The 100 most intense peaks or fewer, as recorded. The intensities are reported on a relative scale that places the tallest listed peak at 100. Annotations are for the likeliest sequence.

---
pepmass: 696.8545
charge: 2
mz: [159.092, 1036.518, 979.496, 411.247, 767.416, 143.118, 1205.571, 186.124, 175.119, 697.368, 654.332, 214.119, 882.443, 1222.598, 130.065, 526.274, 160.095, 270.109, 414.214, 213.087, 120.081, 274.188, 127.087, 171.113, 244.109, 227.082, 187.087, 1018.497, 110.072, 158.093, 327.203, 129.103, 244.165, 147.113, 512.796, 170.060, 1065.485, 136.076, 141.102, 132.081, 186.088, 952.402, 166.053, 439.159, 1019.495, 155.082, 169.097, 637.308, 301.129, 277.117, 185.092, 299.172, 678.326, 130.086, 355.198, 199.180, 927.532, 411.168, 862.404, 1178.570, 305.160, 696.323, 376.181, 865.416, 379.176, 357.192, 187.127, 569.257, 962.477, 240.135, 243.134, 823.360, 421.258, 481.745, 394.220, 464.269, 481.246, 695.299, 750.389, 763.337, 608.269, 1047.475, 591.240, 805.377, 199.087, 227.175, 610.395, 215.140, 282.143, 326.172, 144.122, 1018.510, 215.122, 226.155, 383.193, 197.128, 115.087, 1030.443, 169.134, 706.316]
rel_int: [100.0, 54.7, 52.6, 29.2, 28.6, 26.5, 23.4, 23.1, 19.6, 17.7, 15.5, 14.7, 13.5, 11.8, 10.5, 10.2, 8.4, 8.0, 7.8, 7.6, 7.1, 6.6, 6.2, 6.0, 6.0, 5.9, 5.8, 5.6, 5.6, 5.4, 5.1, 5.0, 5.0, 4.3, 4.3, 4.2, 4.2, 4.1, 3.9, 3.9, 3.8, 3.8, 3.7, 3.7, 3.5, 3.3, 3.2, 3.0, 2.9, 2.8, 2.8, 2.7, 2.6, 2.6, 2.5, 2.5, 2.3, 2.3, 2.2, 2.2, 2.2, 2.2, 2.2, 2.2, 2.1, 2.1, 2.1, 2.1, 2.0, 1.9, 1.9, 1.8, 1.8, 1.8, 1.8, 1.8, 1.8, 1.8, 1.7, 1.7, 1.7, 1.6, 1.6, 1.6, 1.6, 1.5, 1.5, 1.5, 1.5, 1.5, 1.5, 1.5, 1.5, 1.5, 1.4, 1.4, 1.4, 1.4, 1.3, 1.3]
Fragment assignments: 110.072 [immonium H]; 127.087 [internal GP-CO]; 143.118 [a2]; 144.122 [a2 isotope]; 155.082 [internal GP]; 158.093 [y1-NH3]; 159.092 [immonium W]; 160.095 [immonium W isotope]; 171.113 [b2]; 175.119 [y1]; 185.092 [internal PD-CO]; 213.087 [internal PD]; 244.109 [internal WG]; 270.109 [internal GPD]; 274.188 [y2]; 326.172 [internal PDL]; 357.192 [b3]; 383.193 [internal GPDL]; 394.220 [y3-NH3]; 411.247 [y3]; 414.214 [b4]; 481.246 [y8-H2O++]; 481.745 [y8-H2O++ isotope]; 526.274 [y4]; 569.257 [internal PDLQD]; 637.308 [y5-NH3]; 654.332 [y5]; 706.316 [internal PDLQDH]; 750.389 [y6-NH3]; 767.416 [y6]; 865.416 [y7-NH3]; 882.443 [y7]; 962.477 [y8-NH3]; 979.496 [y8]; 1018.510 [y9-H2O]; 1036.518 [y9]; 1205.571 [y10-NH3]; 1222.598 [y10]
Ranking: {"GIWGPDLQDHVR": "almost certain, 99%"}
Elemental formula: C62H93N19O18 | Precursor error: -0.1 ppm | Intensity explained: 68% | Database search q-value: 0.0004 | Precursor neutral mass: 1391.694 Da

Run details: Species listed for the study: Spodoptera frugiperda and Trichoplusia ni. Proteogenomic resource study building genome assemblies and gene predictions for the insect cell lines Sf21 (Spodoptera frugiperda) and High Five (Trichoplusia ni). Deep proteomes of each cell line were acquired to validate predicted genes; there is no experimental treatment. Experimental condition: strain: Sf21; material: cells; extract: tryptic peptides, high pH reversed-phase prefractionated; method: MaxQuant Andromeda peak list, HCD FTMS. Protease used: trypsin. Note that fragments of known charge are reported as if singly charged.